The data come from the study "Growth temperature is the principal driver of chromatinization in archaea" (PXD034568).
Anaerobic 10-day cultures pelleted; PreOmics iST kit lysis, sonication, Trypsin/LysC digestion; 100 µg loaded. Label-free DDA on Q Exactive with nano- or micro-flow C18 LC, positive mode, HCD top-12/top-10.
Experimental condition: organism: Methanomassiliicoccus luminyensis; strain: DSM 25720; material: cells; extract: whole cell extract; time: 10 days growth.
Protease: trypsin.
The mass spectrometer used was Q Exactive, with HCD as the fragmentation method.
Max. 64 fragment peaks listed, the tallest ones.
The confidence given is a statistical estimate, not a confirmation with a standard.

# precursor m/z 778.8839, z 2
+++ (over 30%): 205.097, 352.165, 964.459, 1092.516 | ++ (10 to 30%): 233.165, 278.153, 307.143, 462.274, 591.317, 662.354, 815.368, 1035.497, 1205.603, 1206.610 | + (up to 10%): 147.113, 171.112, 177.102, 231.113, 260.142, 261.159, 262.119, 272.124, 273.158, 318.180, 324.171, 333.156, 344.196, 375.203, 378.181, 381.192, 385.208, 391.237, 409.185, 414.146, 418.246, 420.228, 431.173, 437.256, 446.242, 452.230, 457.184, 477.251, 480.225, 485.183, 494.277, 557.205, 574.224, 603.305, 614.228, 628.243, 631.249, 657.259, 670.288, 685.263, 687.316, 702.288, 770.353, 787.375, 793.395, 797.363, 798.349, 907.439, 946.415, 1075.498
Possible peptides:
  FGFIGAGNMAEALMK (0.99)
PTMs: none
Chemical formula: C70H109N17O19S2
Error: +0.3 ppm
Matched intensity: 72%
Cleavages seen: 13 of 14
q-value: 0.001
Precursor neutral mass: 1555.753 Da
Residues whose order the peaks leave open: F1-G2
Fragment annotation:
y1 147.113
IG internal 171.112
a2 177.102
b2 205.097
FI-CO internal 233.165
y2-H2O 260.142
FI internal 261.159
AEA internal 272.124
y2 278.153
GFI internal 318.180
a3 324.171
b3 352.165
GFIG internal 375.203
AEAL internal 385.208
y3 391.237
y4 462.274
y5 591.317
y12++ 603.305
y6 662.354
y7 793.395
y8 907.439
y9 964.459
y10 1035.497
y11-NH3 1075.498
y11 1092.516
y12 1205.603
y12 M+1 1206.610